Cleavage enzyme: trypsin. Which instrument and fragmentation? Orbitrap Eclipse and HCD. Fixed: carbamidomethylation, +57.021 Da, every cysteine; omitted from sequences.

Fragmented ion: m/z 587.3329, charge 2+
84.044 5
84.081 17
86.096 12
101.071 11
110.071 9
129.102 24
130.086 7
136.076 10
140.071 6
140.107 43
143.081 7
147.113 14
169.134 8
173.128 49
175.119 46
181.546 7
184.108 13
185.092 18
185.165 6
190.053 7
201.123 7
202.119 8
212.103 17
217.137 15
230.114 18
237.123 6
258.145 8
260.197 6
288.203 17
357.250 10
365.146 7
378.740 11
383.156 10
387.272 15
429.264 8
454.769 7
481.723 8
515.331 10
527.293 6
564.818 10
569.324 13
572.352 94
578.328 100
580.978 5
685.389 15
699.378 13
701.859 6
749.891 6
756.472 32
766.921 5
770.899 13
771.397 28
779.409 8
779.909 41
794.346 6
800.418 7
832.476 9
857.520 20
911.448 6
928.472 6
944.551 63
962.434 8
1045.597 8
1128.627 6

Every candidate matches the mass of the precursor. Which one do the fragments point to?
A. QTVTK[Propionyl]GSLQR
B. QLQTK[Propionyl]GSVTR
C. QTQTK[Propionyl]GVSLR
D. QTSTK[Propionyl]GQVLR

QTSTK[Propionyl]GQVLR, labeled D. Counting the matched b and y ions gives 4 for A, 2 for B, 5 for C and 12 for D.

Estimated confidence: fairly high
Peak annotations: y1 = 175.119; y2 = 288.203; y3 = 387.272; y4 = 515.331; y5 = 572.352; y6 = 756.472; y6(2+) = 378.740; y7 = 857.520; y7(2+) = 429.264; y8 = 944.551; y9 = 1045.597; b2 = 230.114; b2-H2O = 212.103; a1 = 101.071; a2 = 202.119; prec-H2O(2+) = 578.328; immonium Q-NH3 = 84.044; immonium L/I = 86.096